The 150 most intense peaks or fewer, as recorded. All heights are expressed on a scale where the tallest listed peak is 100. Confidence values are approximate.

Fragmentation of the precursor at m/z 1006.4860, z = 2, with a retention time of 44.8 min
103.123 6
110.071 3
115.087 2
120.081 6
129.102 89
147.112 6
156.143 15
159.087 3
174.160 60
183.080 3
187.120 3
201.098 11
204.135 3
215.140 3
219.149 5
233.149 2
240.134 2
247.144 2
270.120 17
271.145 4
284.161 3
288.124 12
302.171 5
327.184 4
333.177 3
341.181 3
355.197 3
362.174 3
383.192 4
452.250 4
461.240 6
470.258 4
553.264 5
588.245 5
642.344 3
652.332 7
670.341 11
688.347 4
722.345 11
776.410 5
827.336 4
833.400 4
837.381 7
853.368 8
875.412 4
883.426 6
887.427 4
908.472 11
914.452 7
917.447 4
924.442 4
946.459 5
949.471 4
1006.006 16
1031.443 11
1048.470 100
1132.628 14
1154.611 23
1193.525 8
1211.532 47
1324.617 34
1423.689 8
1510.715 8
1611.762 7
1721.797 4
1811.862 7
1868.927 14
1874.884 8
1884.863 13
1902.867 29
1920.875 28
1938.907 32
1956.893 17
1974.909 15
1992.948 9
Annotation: 1048.470 is y9, 129.102 is y1-H2O, 1211.532 is y10, 1324.617 is y11, 288.124 is b3, 670.341 is b7-H2O, 1031.443 is y9-NH3, 722.345 is y6, 1510.715 is y13, 1193.525 is y10-H2O, 1423.689 is y12, 837.381 is y7, 1611.762 is y14, 1811.862 is y16, 120.081 is Imm-F, 147.112 is y1, 461.240 is y4, 302.171 is int(SIT), 588.245 is int(PNDNF), 383.192 is b4-H2O, 688.347 is b7, 284.161 is int(SIT-H2O), 333.177 is y3, 204.135 is y2, 183.080 is b2-H2O
Sequence: AESITSVLYPNDNFQEGK (confidence 99%)
Modifications: none | Theoretical neutral mass: 2010.9535 Da | Error: +2.0 ppm | Intensity explained: 47% | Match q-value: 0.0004 | Observed mass: 2010.957 Da

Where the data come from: The proteins were cleaved with trypsin.